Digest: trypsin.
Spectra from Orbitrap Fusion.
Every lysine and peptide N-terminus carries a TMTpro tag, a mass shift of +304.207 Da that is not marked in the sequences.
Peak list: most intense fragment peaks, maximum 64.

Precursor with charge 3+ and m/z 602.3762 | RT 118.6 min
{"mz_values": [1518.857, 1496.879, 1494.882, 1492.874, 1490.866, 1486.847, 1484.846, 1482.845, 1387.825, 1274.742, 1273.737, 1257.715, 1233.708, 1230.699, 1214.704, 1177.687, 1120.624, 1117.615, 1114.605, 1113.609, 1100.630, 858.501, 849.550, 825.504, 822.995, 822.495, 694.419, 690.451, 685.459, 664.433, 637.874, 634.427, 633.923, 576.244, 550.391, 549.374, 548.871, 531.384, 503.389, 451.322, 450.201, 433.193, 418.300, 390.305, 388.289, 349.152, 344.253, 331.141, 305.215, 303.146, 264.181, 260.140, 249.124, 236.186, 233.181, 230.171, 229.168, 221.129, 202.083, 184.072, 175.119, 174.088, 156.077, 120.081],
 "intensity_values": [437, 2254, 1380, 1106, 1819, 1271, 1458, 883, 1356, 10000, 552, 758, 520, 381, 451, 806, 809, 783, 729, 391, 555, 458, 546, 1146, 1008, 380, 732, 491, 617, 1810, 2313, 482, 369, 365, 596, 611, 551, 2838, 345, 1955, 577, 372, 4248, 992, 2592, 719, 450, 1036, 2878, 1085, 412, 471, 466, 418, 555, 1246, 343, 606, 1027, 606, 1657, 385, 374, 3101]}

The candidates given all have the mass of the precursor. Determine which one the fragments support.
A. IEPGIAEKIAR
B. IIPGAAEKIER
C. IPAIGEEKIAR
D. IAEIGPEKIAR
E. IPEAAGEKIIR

B
b and y ion matches: 4 for A, 10 for B, 4 for C, 4 for D and 4 for E.

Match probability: 99%
Peak annotations:
175.119,y1
305.215,whole tag
390.305,a1
418.300,b1
503.389,a2
531.384,b2
637.874,y9²⁺
685.459,b4
694.419,y10²⁺
849.550,y4
858.501,int. PGAAEK
1177.687,y8
1257.715,y9-NH3
1274.742,y9
1387.825,y10